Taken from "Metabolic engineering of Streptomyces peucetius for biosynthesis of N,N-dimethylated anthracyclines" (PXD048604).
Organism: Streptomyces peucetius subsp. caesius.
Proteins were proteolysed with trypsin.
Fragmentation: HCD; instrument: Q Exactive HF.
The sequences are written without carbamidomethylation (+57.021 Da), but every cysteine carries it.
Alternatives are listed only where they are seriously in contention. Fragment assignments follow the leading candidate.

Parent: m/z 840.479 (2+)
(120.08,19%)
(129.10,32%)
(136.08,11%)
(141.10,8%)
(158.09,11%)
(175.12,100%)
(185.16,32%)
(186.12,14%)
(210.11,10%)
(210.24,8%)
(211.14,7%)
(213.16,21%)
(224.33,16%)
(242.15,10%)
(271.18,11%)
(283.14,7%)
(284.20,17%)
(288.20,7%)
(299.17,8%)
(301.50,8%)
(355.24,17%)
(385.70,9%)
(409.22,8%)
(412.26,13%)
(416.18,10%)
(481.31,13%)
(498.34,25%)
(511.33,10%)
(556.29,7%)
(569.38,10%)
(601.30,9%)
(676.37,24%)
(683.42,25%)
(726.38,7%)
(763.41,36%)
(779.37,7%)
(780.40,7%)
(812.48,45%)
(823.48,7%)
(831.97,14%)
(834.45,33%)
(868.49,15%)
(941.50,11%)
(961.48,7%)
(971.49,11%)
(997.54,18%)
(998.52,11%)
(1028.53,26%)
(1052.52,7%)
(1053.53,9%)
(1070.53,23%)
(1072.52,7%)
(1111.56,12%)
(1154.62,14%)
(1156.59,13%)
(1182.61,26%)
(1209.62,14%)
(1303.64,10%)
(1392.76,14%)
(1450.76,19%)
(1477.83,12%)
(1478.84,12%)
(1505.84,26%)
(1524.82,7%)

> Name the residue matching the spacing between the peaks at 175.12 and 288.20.
The residue mass of leucine or isoleucine (L/I) is 113.08, which matches the gap of 113.08.

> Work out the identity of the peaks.
y1-17: 158.09
y1: 175.12
a2: 185.16
int PL: 211.14
b2: 213.16
int VAA: 242.15
y2-17: 271.18
int NAP: 283.14
b3: 284.20
y2: 288.20
b4: 355.24
y4-17: 481.31
y4: 498.34
b10(2+): 556.29
y5: 569.38
y6: 683.42
y7: 812.48
precursor-17(2+): 831.97
b8: 868.49
y8: 941.50
b9: 997.54
y9-18: 1052.52
y9-17: 1053.53
y9: 1070.53
b10: 1111.56
a11: 1154.62
b11: 1182.61
y10-17: 1209.62
b13: 1392.76
y13-17: 1450.76
b14: 1505.84

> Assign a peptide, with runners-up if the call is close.
IVAAVREEENAPLLR (99%)
Likely also present: GKDDGKGGDQIFFQGHASPGIYAR [z=3] - b2 186.12, y3 409.22, b4 416.18, b6 601.30, y8 834.45, y10 1028.53, y11 1156.59